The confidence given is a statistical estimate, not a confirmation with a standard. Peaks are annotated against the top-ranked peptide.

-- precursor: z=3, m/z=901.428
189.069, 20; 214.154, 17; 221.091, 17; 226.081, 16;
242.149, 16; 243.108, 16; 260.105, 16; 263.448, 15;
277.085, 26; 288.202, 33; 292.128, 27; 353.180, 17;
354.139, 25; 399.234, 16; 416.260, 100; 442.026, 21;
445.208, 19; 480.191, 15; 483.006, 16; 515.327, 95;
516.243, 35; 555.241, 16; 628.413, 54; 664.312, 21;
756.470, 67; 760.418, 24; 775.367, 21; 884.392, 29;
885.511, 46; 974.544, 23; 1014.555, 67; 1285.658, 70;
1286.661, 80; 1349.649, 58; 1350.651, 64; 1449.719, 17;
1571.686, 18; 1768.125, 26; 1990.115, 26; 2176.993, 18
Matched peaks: 288.202 y(2) | 416.260 y(3) | 515.327 y(4) | 628.413 y(5) | 756.470 y(6) | 885.511 y(7) | 1014.555 y(8) | 1349.649 y(11) | 221.091 b(2) | 480.191 b(4) | 664.312 b(6) | 884.392 b(8) | 399.234 y(3)-NH3 | 1285.658 y(11)-CH4SO | 189.069 int(GM) | 214.154 int(QL-CO) | 242.149 int(QL) | 243.108 int(QN) | 260.105 int(MQ) | 277.085 int(M[Oxidation]E) | 292.128 int(YQ) | 1286.661 y(11)-CH4SO isotope | 1350.651 y(11) isotope
Sequences that fit: {"YGMQLAGYQNQVGMM[Oxidation]EEQLVQLR": "about even", "YGMQLAGYQNQVGM[Oxidation]MEEQLVQLR": "about even"}
The fragments leave the site open.
From protein: Keratin, type I cytoskeletal 13-like (LOC115575999, A0A671WEC4)
Residues: 350-372
Organism: Sparus aurata

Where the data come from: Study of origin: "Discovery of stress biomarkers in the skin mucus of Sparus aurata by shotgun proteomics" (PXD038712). Species: Sparus aurata. The sample: material: skin mucus; treatment: hypoxia. The proteins underwent trypsin digestion. The spectra were recorded on Q Exactive.